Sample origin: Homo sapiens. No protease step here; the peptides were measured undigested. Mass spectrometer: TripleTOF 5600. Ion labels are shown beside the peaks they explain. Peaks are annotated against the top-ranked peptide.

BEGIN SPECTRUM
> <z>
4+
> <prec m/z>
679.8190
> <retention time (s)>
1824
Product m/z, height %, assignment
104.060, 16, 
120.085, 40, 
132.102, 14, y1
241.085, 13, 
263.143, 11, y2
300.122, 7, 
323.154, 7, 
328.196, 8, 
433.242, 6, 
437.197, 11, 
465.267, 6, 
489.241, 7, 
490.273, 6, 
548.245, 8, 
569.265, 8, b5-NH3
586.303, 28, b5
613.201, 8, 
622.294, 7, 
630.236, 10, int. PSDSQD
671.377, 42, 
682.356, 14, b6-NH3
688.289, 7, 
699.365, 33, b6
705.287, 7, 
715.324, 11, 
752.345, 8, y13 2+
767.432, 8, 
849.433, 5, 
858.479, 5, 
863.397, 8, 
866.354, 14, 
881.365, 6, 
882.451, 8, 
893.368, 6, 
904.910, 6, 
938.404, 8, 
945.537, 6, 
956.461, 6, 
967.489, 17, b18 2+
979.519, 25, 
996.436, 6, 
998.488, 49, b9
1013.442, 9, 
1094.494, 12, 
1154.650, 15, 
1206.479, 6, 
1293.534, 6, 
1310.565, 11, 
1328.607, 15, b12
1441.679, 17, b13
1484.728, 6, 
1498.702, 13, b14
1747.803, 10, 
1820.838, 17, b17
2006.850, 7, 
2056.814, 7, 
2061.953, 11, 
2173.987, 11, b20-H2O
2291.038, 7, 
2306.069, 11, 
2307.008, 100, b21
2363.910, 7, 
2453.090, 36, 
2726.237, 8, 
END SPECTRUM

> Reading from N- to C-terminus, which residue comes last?
Leucine or isoleucine, L/I.

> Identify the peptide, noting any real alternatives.
SLDRNLPSDSQDLGQHGLEEDFML, 0.99

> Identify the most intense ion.
You are looking at b21 at m/z 2307.008, which corresponds to the first 21 residues (SLDRNLPSDSQDLGQHGLEED), charge 1+.

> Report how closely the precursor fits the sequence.
Referenced to the computed m/z of 679.8184, the error is +0.8 ppm.